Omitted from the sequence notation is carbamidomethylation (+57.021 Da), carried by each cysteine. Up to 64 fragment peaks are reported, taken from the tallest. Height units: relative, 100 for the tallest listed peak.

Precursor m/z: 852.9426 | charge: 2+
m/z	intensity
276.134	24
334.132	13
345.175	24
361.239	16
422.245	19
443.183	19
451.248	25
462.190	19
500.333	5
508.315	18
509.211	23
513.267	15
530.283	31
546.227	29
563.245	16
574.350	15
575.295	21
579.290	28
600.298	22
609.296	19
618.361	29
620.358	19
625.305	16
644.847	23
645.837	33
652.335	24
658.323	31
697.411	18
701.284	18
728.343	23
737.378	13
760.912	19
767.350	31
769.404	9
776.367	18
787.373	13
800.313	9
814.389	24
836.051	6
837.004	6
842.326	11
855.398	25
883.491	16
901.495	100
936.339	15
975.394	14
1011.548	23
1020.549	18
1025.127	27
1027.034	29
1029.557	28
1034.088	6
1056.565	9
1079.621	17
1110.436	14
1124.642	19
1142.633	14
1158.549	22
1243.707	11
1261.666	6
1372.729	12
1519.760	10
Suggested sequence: EGFQTIQPWAWTLK
Confidence: near certain
Mods: none
Theoretical neutral mass: 1703.8671 Da
Mass error: +2.1 ppm
Intensity explained: 33%
Bonds covered: 7 of 13
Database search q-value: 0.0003
Protein: Voltage-gated chloride channel TMC4 (Tmc4, Q7TQ65)
Protein positions: 119-132
Species: Mus musculus
Annotated peaks: 361.239 (y3) | 451.248 (y7²⁺) | 462.190 (b4) | 546.227 (b5-NH3) | 563.245 (b5) | 618.361 (y5) | 658.323 (b6-H2O) | 787.373 (b7-NH3) | 883.491 (y7-H2O) | 901.495 (y7) | 1011.548 (y8-H2O) | 1029.557 (y8) | 1124.642 (y9-H2O) | 1142.633 (y9) | 1158.549 (b10) | 1243.707 (y10)

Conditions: The sample was prepared from Mus musculus. The sample: material: sperm from caudal epididymis; time: 8 weeks old; multiplexed genotypes: Tmem232 knockout and wild type. Enzymatic digestion was performed using trypsin. Data were collected on timsTOF Pro. Peaks come from MaxQuant's processed lists, in which most multiply charged fragments are given as 1+.